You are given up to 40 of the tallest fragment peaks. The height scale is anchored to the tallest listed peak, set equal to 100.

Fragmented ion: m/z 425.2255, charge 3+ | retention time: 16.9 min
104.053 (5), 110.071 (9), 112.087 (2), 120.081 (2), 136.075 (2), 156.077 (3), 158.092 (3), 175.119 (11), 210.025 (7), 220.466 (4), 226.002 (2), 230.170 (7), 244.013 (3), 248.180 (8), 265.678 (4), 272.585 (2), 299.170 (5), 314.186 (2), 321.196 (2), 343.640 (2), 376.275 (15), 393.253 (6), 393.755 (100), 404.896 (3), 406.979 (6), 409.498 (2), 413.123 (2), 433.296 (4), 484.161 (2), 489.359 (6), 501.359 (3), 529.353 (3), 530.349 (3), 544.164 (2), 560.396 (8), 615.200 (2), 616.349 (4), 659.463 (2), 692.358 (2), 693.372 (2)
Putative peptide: MC[Carbamidomethyl]DHAVALK[TMT6plex]
Conf.: very high
Precursor mass error: +2.0 ppm; Intensity explained: 22%; Bond coverage: 5 of 8; From protein: CoA protein activase (DQK91_20115, A0A6P1ZAP5); Location: 1045-1053; Precursor neutral mass: 1272.655 Da; Order taken from the database: M1-H4
Labelled peaks: 376.275 is y1; 110.071 is Imm-H; 560.396 is y3; 230.170 is cleaved tag; 489.359 is y2; 104.053 is Imm-M; 615.200 is b5; 659.463 is y4; 544.164 is b4; 272.585 is b4^2

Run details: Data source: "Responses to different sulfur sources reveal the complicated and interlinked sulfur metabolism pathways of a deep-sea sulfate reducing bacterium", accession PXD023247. This sample is of Oceanidesulfovibrio marinus origin. Conditions of this sample: run type: fraction series; strain: CS1; material: cells. Protease used: trypsin. Tandem mass spectra were obtained on Q Exactive Plus by means of HCD fragmentation.